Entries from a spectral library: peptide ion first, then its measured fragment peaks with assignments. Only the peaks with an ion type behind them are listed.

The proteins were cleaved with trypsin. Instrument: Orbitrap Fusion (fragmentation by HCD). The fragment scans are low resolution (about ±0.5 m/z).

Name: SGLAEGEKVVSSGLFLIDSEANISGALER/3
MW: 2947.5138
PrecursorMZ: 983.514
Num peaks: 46
175.1 17 y1
258.1 22 b3
304.1 14 y2
329.2 10 b4
417.2 17 y3
458.2 12 b5
488.4 11 y4
545.3 47 y5
546.2 10 y5 13C
601.3 13 b13^2+
632.3 92 y6
633.3 21 y6 13C
657.9 34 b14^2+
722.6 11 b15-H2O^2+
731.5 33 b15^2+
745.4 25 y7
746.4 10 y7 13C
788.0 20 b16^2+
859.4 56 y8
860.5 20 y8 13C
871.4 14 b9
930.4 76 y9
931.4 29 y9 13C
970.4 37 b10
971.4 15 b10 13C
1057.4 11 b11
1059.5 30 y10
1060.4 17 y10 13C
1129.4 9 y11-NH3
1146.5 47 y11
1147.5 21 y11 13C
1201.5 25 b13
1244.5 18 y12-NH3
1261.6 100 y12
1262.5 45 y12 13C
1314.6 40 b14
1315.6 20 b14 13C
1357.6 9 y13-NH3
1374.6 39 y13
1375.6 26 y13 13C
1461.7 20 b15
1462.7 14 b15 13C
1487.7 12 y14
1488.7 9 y14 13C
1574.8 12 b16
1575.8 10 b16 13C
Estimated confidence: confident

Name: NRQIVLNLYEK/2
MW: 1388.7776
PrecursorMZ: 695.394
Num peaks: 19
136.2 63 immonium Y
147.0 100 y1
276.1 58 y2
439.2 50 y3
476.4 39 b8^2+
512.3 28 b4
593.4 28 b5-H2O
611.4 51 b5
686.2 62 precursor-H2O^2+
724.5 32 b6
838.5 97 b7
839.4 40 b7 13C
878.5 30 y7
951.5 73 b8
952.4 31 b8 13C
1114.6 58 b9
1115.6 31 b9 13C
1243.7 72 b10
1244.8 30 b10 13C
Estimated confidence: confident

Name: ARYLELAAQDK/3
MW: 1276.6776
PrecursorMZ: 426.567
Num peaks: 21
129.1 40 y1-H2O
136.1 50 immonium Y
147.1 36 y1
211.2 21 b2-NH3
228.2 21 b2
262.2 38 y2
372.2 19 y3-H2O
390.2 17 y3
391.2 31 b3
461.2 55 y4
462.3 11 y4 13C
504.3 39 b4
505.3 11 b4 13C
532.3 65 y5
633.3 100 b5
634.2 36 b5 13C
645.3 23 y6
746.3 19 b6
747.4 7 b6 13C
817.4 5 b7
818.4 2 b7 13C
Estimated confidence: confident

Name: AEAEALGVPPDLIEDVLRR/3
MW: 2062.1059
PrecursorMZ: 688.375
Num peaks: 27
173.1 19 a2
175.1 11 y1
201.1 50 b2
272.1 33 b3
314.1 6 y2-NH3
383.1 6 b4-H2O
401.0 12 b4
444.2 4 y3
472.1 10 b5
507.4 16 y8^2+
543.3 10 y4
585.3 7 b6
613.6 6 y10^2+
653.4 14 y11-NH3^2+ or y11-H2O^2+
662.0 100 y11^2+
711.4 18 y12^2+
739.8 73 y13^2+
796.5 58 y14^2+
832.1 44 y15^2+
887.6 6 y16-H2O^2+
896.7 14 y16^2+
900.3 10 y7
932.0 24 y17^2+
1013.4 4 y8
1225.6 3 y10
1305.8 3 y11-NH3
1322.7 5 y11
Estimated confidence: confident

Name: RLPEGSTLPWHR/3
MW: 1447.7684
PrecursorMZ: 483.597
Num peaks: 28
129.1 9 a1
159.1 5 immonium W
175.1 15 y1
270.2 6 b2
277.2 4 b5^2+
295.2 5 y2-NH3
298.3 37 y4^2+
339.3 5 a3
362.3 9 b7-H2O^2+
496.3 7 b4
498.2 17 y3
499.2 5 y3 13C
553.3 14 b5
554.3 4 b5 13C
578.3 6 y4-NH3
595.3 100 y4
596.2 28 y4 13C
622.3 12 b6-H2O
640.3 9 b6
641.3 3 b6 13C
713.3 12 a7
723.3 22 b7-H2O
741.3 42 b7
742.3 13 b7 13C
809.4 3 y6
854.4 11 b8
855.4 4 b8 13C
953.5 1 y8
Estimated confidence: confident